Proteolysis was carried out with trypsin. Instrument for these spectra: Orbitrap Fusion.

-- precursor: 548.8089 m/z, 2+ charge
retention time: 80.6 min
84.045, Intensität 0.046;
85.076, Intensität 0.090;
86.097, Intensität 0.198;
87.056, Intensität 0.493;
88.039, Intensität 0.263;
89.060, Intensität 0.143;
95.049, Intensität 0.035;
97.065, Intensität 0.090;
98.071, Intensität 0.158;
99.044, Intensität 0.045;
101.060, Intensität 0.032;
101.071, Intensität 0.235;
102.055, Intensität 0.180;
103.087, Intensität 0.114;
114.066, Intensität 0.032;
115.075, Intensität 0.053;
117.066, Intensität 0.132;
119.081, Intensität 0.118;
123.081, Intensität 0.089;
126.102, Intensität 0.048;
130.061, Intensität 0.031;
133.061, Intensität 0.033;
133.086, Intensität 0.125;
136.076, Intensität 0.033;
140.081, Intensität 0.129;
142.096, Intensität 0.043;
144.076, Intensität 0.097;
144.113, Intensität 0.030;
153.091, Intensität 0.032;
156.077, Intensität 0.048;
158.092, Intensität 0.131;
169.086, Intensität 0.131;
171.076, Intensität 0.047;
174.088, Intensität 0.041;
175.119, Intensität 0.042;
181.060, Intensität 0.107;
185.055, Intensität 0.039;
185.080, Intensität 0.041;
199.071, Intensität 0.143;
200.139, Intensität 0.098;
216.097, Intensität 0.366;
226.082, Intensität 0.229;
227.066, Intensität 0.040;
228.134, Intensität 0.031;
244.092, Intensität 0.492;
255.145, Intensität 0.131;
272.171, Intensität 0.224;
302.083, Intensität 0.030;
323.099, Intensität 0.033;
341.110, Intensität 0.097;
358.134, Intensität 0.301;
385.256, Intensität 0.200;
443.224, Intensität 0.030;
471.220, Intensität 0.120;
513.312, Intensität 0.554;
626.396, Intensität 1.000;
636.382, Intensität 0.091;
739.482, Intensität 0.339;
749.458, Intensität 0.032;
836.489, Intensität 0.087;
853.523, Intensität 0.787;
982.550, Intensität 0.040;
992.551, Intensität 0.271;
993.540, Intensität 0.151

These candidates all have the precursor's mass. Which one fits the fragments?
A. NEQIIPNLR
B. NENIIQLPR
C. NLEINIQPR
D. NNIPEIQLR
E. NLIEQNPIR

Selected: B, NENIIQLPR.

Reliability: very high, 99%
Ion assignments: 175.119 y_1 +R, 272.171 y_2 +P, 385.256 y_3 +L, 513.312 y_4 +Q, 626.396 y_5 +I, 739.482 y_6 +I, 853.523 y_7 +N, 244.092 b_2 +NE, 358.134 b_3 +N, 471.220 b_4 +I, 158.092 y_1-17, 255.145 y_2-17, 836.489 y_7-17, 226.082 b_2-18, 227.066 b_2-17, 341.110 b_3-17, 87.056 a_1, 216.097 a_2, 443.224 a_4, 200.139 internal NI-28, 228.134 internal NI, 84.045 immonium E-18, 86.097 immonium L/I, 101.071 immonium Q, 102.055 immonium E